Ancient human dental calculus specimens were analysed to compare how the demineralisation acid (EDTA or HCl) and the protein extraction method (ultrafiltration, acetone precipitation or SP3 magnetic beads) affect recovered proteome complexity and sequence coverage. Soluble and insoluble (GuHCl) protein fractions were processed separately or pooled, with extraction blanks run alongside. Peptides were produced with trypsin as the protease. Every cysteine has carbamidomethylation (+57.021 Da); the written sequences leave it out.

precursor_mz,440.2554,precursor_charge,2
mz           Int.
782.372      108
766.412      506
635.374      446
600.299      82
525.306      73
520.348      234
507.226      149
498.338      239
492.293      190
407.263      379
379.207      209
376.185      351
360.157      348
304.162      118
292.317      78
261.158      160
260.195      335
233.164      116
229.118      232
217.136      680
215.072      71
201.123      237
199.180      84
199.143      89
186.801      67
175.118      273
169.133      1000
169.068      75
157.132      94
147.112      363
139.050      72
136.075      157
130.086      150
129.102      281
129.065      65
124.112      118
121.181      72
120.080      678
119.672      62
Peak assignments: y1 +K (147.11), y2 +L (260.20), y3 +F (407.26), y4 +I (520.35), y5 +N(deam) (635.37), y6 +M (766.41), b3 +LMN(deam) (360.16), y1-H2O (129.10), y1-NH3 (130.09), a2 (217.14), internal-N(deam)I-CO (201.12), internal-N(deam)I (229.12), internal-IF-CO (233.16), internal-IF (261.16), internal-N(deam)IF (376.19), internal-MN(deam)IF (507.23), F immonium (120.08)
Sequence: LMN(deam)IFLK, confident, 99%
Chemical formula: C42H70N8O10S
Monoisotopic mass: 878.4936 Da
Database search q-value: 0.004
Order not fixed by the main ion series: none